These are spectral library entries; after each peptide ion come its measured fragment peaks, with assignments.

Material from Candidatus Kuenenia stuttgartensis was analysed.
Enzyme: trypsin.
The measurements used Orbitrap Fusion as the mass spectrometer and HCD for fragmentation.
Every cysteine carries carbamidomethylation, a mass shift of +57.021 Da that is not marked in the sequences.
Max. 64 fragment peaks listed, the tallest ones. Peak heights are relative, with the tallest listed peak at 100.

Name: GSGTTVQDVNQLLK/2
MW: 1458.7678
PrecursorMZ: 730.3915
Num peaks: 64
129.103 11 y1-H2O
131.082 8 internal-GT-CO
145.062 5 b2
147.114 16 y1
159.077 4 internal-GT
173.129 7 internal-TV-CO
173.471 5
178.054 18
184.073 8 b3-H2O
185.093 6
201.124 6 internal-TV
210.026 12
228.099 6
242.115 9
243.110 5 internal-NQ
244.167 18
257.126 9
258.110 6
260.042 8
260.198 14 y2
267.110 7
285.121 11 b4-H2O
303.131 9 b4
350.147 5
356.195 5 internal-NQL
358.163 5
368.158 18
373.283 10 y3
386.169 21 b5-H2O
404.180 5 b5
422.205 4
439.232 5
440.217 5
449.216 6
450.201 6
457.206 6 internal-QDVN
457.244 5
467.227 27
475.254 5 a6
485.238 17 b6-H2O
501.342 7 y4
503.248 4 b6
516.232 7
568.239 7
570.291 6
599.343 10
615.385 24 y5
619.348 6
681.324 8
693.053 6
710.084 5
712.384 6
714.455 23 y6
797.409 6
829.482 58 y7
939.531 11 y8-H2O
940.514 40 y8-NH3
957.541 100 y8
974.500 6
1056.610 58 y9
1157.658 40 y10
1185.621 7
1187.633 13
1188.635 14
Confidence: 99%

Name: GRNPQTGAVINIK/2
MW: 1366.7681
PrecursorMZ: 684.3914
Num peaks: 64
129.103 16 y1-H2O
130.087 15 y1-NH3
147.114 39 y1
160.044 4
168.046 4
173.473 3
178.054 23
180.262 4
193.865 4
197.104 6 b2-NH3
200.141 11 internal-IN-CO
209.062 4
210.027 11
214.131 8 b2
226.119 4 internal-PQ
228.136 19 internal-IN
242.188 4 y2-H2O
260.198 32 y2
298.178 6
327.204 5 internal-VIN
328.175 17 b3
357.215 19 y3-NH3
374.242 39 y3
382.695 7 b8-H2O++
391.701 15 b8++
427.238 8
432.230 9 b9-H2O++
432.720 5 b9-NH3++
441.235 33 b9++
470.300 4 y4-NH3
487.326 22 y4
488.773 6 b10-H2O++
497.778 18 b10++
520.811 5 y10++
545.794 4 b11-H2O++
553.287 10 b5
554.799 18 b11++
586.396 6 y5
611.342 18 b12++
619.340 4
654.335 9 b6
662.382 3
666.878 4
675.390 7 precursor-H2O++
675.883 16 precursor-NH3++
711.357 6 b7
714.455 6 y7
754.399 5 a8
782.395 41 b8
815.502 7 y8
853.469 24 a9
881.464 93 b9
937.467 6
966.553 30 a10
994.548 68 b10
1011.576 4
1040.615 15 y10
1080.597 9 a11
1108.591 100 b11
1154.659 6 y11
1189.581 5
1193.681 33 a12
1221.676 34 b12
1239.687 5
Confidence: 99%

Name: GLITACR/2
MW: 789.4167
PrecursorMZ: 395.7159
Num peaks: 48
120.082 1
129.103 7
133.044 5 Imm-C(cam)
142.124 2
143.119 51 a2
145.098 2 internal-TA-CO
147.114 1
158.093 3 y1-NH3
171.114 12 b2
173.093 1 internal-TA
175.120 16 y1
185.166 6
187.145 7 internal-IT-CO
197.130 2 internal-IT-H2O
199.182 2
203.061 2
213.161 1
215.140 6 internal-IT
227.115 1
230.151 3
232.076 4 internal-AC
262.141 2
268.167 1
275.119 2
284.198 1 b3
300.114 1
301.098 1
318.125 17 y2-NH3
333.125 1 internal-TAC
335.152 6 y2
363.189 2
371.152 1
389.162 6 y3-NH3
406.189 27 y3
416.228 3
463.211 7
472.200 1
489.227 3 y4-H2O
490.211 4 y4-NH3
507.237 100 y4
517.222 4
519.295 2
529.312 2
576.296 2
577.323 2
602.312 5 y5-H2O
603.291 2 y5-NH3
620.322 48 y5
Confidence: 99%